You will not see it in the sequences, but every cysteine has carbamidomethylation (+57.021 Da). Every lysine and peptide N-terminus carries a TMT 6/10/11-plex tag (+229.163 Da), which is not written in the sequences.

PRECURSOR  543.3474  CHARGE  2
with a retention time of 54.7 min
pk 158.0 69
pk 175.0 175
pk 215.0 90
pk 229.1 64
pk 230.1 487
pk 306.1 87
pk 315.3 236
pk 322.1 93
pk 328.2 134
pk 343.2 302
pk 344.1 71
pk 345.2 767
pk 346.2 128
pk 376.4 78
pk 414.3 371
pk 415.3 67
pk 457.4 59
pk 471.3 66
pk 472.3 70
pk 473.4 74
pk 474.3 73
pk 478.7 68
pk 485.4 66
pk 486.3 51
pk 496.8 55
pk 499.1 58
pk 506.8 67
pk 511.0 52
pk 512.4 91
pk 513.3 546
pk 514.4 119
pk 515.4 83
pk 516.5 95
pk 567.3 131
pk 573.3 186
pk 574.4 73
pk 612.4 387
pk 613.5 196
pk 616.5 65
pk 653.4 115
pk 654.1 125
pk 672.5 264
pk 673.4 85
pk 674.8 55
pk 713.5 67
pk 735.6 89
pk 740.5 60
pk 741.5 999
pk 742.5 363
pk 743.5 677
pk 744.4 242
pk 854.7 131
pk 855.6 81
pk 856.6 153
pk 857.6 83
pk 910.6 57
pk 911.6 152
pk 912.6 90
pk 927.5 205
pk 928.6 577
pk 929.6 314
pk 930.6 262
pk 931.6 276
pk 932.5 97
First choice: LAVVELGR (prob. 99%)
PTMs: only the fixed ones | Theoretical neutral mass: 1084.6807 Da | Mass error: -0.4 ppm | Matched intensity: 59% | Protein: SseB protein N-terminal domain-containing protein (PECAL_2P20260, A0A8J2WHR8) | Residues: 132-139 | Protein's organism: Pelagomonas calceolata | Order not fixed by the main ion series: none
Peak annotations: 175.0 is y1, 215.0 is y2-NH3, 315.3 is a1, 328.2 is y3-NH3, 343.2 is b1, 345.2 is y3, 414.3 is b2, 415.3 is b2 M+1, 485.4 is a3, 513.3 is b3, 514.4 is b3 M+1, 573.3 is y5, 574.4 is y5 M+1, 612.4 is b4, 613.5 is b4 M+1, 672.5 is y6, 673.4 is y6 M+1, 713.5 is a5, 741.5 is b5, 742.5 is b5 M+1, 743.5 is y7, 744.4 is y7 M+1, 854.7 is b6, 855.6 is b6 M+1, 911.6 is b7, 912.6 is b7 M+1

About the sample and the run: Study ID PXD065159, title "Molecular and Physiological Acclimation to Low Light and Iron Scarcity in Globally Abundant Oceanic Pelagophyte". Sample source (organism): Pelagomonas calceolata. Experimental condition: strain: CCMP1756; material: cells; medium: Aquil synthetic seawater; mixed conditions: iron replete, deplete and resupply at high and low light, day and night, plus pooled reference; fraction: 4. Proteins were digested with trypsin. Fragmentation by CID; spectra measured on LTQ Orbitrap Velos. Fragment m/z values are accurate only to about 0.5.